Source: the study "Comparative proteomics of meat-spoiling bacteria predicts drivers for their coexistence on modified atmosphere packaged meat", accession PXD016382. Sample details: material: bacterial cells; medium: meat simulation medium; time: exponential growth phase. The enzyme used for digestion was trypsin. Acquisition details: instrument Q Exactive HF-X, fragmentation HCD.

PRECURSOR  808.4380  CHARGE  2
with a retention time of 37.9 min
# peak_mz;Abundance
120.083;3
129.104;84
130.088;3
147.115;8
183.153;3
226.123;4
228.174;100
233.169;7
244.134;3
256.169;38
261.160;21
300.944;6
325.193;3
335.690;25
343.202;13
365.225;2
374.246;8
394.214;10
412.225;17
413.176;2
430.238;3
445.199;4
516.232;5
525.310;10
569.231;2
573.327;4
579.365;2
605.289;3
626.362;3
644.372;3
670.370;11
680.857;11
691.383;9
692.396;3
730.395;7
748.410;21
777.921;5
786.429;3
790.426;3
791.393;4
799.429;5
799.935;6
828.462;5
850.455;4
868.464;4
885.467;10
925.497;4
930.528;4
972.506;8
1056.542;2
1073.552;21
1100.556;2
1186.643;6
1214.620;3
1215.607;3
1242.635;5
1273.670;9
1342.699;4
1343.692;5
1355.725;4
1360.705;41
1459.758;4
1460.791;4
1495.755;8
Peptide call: [Carbamidomethyl]-VVSSITSHGPGYLNK, probability 0.60 / anything else, probability 0.40
Precursor neutral mass: 1614.861 Da
Fragment assignments:
- 129.104: a1
- 130.088: y1-NH3
- 147.115: y1
- 228.174: a2
- 244.134: y2-NH3
- 256.169: b2
- 261.160: y2
- 325.193: b3-H2O
- 343.202: b3
- 374.246: y3
- 412.225: b4-H2O
- 430.238: b4
- 525.310: b5-H2O
- 626.362: b6-H2O
- 644.372: b6
- 680.857: y13(2+)
- 691.383: y6
- 730.395: y14(2+)
- 748.410: y7
- 799.429: precursor-H2O(2+)
- 799.935: precursor-H2O(2+) iso1
- 850.455: b8-H2O
- 868.464: b8
- 885.467: y8
- 925.497: b9
- 972.506: y9
- 1073.552: y10
- 1186.643: y11
- 1242.635: b12
- 1273.670: y12
- 1342.699: y13-H2O
- 1343.692: y13-NH3
- 1355.725: b13
- 1360.705: y13